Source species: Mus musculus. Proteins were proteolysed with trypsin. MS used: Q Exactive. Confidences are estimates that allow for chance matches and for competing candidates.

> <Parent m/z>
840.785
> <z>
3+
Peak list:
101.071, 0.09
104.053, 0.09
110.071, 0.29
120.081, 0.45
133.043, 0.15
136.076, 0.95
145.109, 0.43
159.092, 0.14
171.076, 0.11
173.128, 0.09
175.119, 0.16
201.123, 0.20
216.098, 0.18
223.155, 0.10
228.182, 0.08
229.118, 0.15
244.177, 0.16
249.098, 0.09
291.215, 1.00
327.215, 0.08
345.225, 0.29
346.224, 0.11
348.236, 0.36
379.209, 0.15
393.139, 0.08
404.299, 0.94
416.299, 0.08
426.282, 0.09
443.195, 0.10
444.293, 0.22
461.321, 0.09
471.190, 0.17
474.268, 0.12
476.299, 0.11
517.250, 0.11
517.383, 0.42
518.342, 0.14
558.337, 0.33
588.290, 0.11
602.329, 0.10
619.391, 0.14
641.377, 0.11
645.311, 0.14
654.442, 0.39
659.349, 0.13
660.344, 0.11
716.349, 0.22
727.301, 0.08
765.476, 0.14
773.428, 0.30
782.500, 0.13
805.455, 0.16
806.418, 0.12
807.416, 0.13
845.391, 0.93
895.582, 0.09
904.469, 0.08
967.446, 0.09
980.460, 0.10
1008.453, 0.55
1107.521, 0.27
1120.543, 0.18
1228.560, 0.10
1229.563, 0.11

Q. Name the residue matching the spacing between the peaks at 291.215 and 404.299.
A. The gap equals 113.084 and corresponds to leucine or isoleucine (L/I), which has a residue mass of 113.084.

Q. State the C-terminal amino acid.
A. Lysine, i.e. K.

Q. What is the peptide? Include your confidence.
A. (itraq4)-VTVNTNMTDLNDYLQHILK(itraq4) - firm

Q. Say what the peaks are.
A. immonium Q 101.071, immonium M 104.053, immonium H 110.071, immonium Y 136.076, cleaved tag 145.109, int(TV-28) 173.128, int(TV) 201.123, int(NT) 216.098, int(DL) 229.118, b1 244.177, y1 291.215, b2-18 327.215, b2 345.225, int(LQH) 379.209, int(NDY) 393.139, y2 404.299, a3 416.299, b3-18 426.282, b3 444.293, y3 517.383, b4 558.337, b5-18 641.377, y4 654.442, y5-17 765.476, b6 773.428, y5 782.500, y6 895.582, b7 904.469, b9 1120.543

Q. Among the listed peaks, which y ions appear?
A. y1, y2, y3, y4, y5 and y6.